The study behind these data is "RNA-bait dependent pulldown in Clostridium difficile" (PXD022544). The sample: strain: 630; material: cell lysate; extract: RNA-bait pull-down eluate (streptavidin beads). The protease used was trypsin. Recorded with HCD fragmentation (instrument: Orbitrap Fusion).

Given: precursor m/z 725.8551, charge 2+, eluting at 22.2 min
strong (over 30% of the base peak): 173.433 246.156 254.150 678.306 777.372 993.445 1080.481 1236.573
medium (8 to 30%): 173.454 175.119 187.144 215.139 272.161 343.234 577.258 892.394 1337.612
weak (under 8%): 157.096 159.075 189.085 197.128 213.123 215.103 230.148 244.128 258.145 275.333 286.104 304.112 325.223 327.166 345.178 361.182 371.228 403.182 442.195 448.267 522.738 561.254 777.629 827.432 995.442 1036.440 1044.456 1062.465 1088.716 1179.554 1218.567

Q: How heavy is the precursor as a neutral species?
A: From (m/z − 1.00728) × 2 we get 1449.696 Da.

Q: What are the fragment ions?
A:
y1: 175.119
y2: 246.156
y3: 361.182
y5: 577.258
y6: 678.306
y7: 777.372
y8: 892.394
y9: 993.445
y10: 1080.481
y11: 1179.554
y12: 1236.573
y13: 1337.612
b2: 215.139
b3: 272.161
b4: 371.228
y10-18: 1062.465
y12-18: 1218.567
b2-18: 197.128
b3-18: 254.150
a2: 187.144
a4: 343.234
internal-GV: 157.096
internal-TG: 159.075
internal-DV: 215.103
internal-GVS: 244.128
internal-TGV: 258.145
internal-STD-18: 286.104
internal-STD: 304.112
internal-TGVS: 345.178
internal-VSTD: 403.182

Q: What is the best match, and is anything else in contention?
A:
1. ITGVSTDVTSEDAR (very high, 99%)

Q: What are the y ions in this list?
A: y1, y2, y3, y5, y6, y7, y8, y9, y10, y11, y12 and y13.